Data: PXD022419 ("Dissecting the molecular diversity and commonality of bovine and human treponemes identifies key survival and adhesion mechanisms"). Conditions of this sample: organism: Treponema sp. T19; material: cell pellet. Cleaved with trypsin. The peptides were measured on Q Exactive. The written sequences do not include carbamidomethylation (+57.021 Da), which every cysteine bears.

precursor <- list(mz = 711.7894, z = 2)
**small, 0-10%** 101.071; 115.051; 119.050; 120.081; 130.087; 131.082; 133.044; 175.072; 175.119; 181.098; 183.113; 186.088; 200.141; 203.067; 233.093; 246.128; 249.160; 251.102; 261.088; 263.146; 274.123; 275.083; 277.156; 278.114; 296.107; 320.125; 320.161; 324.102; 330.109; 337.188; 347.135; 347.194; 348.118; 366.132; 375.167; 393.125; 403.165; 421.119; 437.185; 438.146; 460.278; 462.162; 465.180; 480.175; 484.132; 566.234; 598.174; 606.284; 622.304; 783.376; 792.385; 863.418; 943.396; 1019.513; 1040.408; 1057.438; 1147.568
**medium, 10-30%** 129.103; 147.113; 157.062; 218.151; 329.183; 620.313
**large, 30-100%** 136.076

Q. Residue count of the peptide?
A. The peptide has 11 residues.

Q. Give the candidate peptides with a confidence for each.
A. SDYNCYCIEAK (prob. 99%)

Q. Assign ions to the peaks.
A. 147.113 is y1 | 218.151 is y2 | 347.194 is y3 | 460.278 is y4 | 620.313 is y5 | 783.376 is y6 | 943.396 is y7 | 1057.438 is y8 | 203.067 is b2 | 366.132 is b3 | 480.175 is b4 | 129.103 is y1-H2O | 130.087 is y1-NH3 | 200.141 is y2-H2O | 329.183 is y3-H2O | 348.118 is b3-H2O | 462.162 is b4-H2O | 175.072 is a2 | 246.128 is int. CI-CO | 274.123 is int. CI | 275.083 is int. NC | 278.114 is int. YN | 296.107 is int. CY-CO | 324.102 is int. CY | 403.165 is int. CIE | 437.185 is int. YCI | 438.146 is int. YNC | 484.132 is int. CYC | 566.234 is int. YCIE | 598.174 is int. NCYC | 133.044 is imm(C(cam)) | 136.076 is imm(Y)
Likely co-fragmented peptide: YLQGVASVSTENR, charge 2, m/z 712.37; its peaks: 175.119 is y1 | 277.156 is b2 | 606.284 is y5 | 792.385 is y7 | 1019.513 is y10 | 1147.568 is y11